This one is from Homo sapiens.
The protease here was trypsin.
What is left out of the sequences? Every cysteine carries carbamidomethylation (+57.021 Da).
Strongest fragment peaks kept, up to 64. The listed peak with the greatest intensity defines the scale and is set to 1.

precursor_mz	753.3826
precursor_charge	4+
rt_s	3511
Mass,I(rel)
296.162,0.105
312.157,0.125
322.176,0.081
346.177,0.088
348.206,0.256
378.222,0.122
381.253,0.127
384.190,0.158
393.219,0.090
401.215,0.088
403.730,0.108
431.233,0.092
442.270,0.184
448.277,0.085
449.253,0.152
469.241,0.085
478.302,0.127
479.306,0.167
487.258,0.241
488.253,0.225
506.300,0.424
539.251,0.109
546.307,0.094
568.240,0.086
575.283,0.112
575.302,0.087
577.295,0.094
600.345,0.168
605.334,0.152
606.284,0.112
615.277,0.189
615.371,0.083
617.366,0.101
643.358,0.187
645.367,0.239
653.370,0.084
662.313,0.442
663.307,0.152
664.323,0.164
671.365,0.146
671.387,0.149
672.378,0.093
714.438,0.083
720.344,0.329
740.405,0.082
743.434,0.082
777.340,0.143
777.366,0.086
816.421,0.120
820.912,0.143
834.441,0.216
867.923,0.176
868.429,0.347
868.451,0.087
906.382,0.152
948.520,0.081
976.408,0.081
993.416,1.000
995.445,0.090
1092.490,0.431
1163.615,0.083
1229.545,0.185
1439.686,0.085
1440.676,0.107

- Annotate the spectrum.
  296.16 [PPT internal], 348.21 [PLH internal], 384.19 [y3-NH3], 393.22 [PPTP internal], 401.22 [y3], 442.27 [KELA internal], 449.25 [TPLH internal], 469.24 [b4-H2O], 487.26 [b4], 488.25 [y4], 506.30 [PPTPL internal], 546.31 [PTPLH internal], 575.28 [y5], 600.35 [b5], 615.28 [y11^2+], 643.36 [PPTPLH internal], 653.37 [b6-H2O], 662.31 [y6], 663.31 [y12-NH3^2+], 671.37 [b6], 720.34 [y13^2+], 777.34 [y7], 816.42 [b7-H2O], 834.44 [b7], 867.92 [y16^2+], 868.43 [y16^2+ 13C], 906.38 [y8], 976.41 [y9-NH3], 993.42 [y9], 1092.49 [y10], 1163.62 [b10], 1229.55 [y11], 1439.69 [y13]

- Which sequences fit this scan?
  TQKELAYLSELPPTPLHVSEDSSSPER
Posterior probability: 99%
Not ruled out: none